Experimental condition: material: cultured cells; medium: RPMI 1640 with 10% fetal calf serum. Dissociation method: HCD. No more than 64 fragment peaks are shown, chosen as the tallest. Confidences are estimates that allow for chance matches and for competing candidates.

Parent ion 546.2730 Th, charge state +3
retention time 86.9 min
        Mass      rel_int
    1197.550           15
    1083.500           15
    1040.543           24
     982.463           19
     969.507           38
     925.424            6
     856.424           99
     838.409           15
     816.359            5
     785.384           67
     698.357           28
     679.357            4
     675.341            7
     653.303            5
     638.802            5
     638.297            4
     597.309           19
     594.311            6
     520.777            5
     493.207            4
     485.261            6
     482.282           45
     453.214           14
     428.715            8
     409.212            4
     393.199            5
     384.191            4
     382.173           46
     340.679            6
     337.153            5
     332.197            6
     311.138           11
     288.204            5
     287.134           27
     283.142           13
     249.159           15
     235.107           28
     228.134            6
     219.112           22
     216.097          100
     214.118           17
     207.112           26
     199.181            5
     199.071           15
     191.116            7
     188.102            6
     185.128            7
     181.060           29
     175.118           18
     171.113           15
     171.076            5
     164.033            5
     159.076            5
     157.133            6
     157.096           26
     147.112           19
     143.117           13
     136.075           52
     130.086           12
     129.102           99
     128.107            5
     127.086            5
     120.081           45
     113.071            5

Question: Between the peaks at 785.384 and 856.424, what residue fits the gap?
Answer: The separation is 71.040, consistent with alanine (A) at residue mass 71.037.

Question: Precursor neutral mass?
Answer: Multiplying (m/z − 1.00728) by 3 gives a neutral mass of 1635.797 Da.

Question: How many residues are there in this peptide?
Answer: A total of 15 residues.

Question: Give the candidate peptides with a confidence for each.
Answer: SQAYFALASTDGHLR [99%]

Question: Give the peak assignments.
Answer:
* 175.12 = y1
* 288.20 = y2
* 482.28 = y4
* 597.31 = y5
* 698.36 = y6
* 785.38 = y7
* 393.20 = y7²⁺
* 856.42 = y8
* 428.72 = y8²⁺
* 969.51 = y9
* 485.26 = y9²⁺
* 1040.54 = y10
* 520.78 = y10²⁺
* 594.31 = y11²⁺
* 216.10 = b2
* 287.13 = b3
* 340.68 = y6-H2O²⁺
* 384.19 = y7-H2O²⁺
* 838.41 = y8-H2O
* 199.07 = b2-NH3
* 188.10 = a2
* 157.13 = AL-CO internal
* 159.08 = AS internal
* 185.13 = AL internal
* 191.12 = FA-CO internal
* 207.11 = AY-CO internal
* 219.11 = FA internal
* 235.11 = AY internal
* 283.14 = YF-CO internal
* 311.14 = YF internal
* 332.20 = FAL internal
* 382.17 = AYF internal
* 453.21 = AYFA internal
* 120.08 = imm F
* 136.08 = imm Y

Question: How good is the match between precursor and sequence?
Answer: Theoretical m/z = 546.2741, thus error = -2.0 ppm.

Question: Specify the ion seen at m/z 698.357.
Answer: It is y6 at m/z 698.357: the last 6 residues (TDGHLR), charge 1+.

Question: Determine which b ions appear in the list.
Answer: b2 and b3.